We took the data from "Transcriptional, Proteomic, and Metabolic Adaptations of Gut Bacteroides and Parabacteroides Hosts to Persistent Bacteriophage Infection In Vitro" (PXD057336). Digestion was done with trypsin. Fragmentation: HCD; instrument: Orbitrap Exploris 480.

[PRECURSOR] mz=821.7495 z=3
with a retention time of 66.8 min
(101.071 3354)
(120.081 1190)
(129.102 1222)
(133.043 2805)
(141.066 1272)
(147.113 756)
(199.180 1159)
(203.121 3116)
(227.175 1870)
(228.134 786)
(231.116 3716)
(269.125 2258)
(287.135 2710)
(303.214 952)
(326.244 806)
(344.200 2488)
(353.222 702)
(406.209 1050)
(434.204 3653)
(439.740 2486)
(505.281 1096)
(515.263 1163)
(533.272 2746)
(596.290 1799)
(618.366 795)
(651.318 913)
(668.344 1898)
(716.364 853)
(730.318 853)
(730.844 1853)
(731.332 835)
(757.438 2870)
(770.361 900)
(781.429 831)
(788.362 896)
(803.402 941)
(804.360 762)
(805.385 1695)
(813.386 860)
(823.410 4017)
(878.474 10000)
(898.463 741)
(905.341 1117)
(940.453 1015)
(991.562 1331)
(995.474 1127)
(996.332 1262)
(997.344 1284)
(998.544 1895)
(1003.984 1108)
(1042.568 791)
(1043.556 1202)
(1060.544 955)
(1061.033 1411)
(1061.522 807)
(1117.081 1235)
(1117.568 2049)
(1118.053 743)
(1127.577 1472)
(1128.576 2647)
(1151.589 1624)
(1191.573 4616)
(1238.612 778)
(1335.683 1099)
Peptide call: MVLIQKDDANPSC(cam)LPYSIDRK (99%)
Modifications: carbamidomethylation on C13 | Calculated monoisotopic mass: 2462.2298 Da | Precursor error: -1.3 ppm | Matched intensity: 43% | Bond coverage: 12 of 20
Fragment ions:
- y7+, 878.474
- b2+, 231.116
- Imm-Q, 101.071
- a2+, 203.121
- Imm-C(cam), 133.043
- b10+, 1128.576
- b3+, 344.200
- y7++, 439.740
- y11++, 668.344
- y9+, 1151.589
- y8+, 991.562
- y19++, 1117.081
- y1-H2O+, 129.102
- y17-NH3++, 995.474
- y17++, 1003.984
- y11+, 1335.683
- y2+, 303.214
- y12-H2O++, 716.364
- y6+, 781.429
- int. VLI, 326.244
- y5+, 618.366
- y10+, 1238.612
- y1+, 147.113